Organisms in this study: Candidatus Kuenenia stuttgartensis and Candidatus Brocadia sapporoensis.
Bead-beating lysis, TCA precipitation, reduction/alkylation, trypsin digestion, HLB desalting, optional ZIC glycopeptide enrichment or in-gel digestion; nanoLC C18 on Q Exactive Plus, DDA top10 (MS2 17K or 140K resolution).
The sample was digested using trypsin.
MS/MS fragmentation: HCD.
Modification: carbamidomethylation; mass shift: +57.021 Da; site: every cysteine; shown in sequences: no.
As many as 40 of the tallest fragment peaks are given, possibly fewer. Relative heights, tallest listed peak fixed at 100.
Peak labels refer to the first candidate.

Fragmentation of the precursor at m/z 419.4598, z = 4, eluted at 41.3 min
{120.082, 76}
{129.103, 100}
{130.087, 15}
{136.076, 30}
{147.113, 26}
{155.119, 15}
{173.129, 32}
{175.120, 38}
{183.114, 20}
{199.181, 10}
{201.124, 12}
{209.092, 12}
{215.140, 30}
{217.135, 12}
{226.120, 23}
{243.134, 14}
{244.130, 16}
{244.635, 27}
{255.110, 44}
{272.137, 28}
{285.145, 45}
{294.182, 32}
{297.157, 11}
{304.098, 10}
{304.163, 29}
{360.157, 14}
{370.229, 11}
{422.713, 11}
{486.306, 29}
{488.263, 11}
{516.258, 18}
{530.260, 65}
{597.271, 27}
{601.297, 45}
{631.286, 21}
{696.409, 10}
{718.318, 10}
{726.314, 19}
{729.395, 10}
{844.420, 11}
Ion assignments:
120.082  immonium F
175.120  y1
255.110  b2-NH3
272.137  b2
304.163  y2
360.157  int PFD
422.713  y7 2+
488.263  a4
516.258  b4
530.260  y4
601.297  y5
631.286  b5
718.318  b6
729.395  y6
844.420  y7
Sequence: DRPFDSIDKAPEER, probability 0.99
PTMs: none; Molecular formula: C71H111N21O26; Calculated monoisotopic mass: 1673.8009 Da; Error: +5.5 ppm; Matched intensity: 42%; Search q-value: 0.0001; Neutral mass: 1673.810 Da; Stretches of unproven order: D1-R2, P3-F4, P11-E12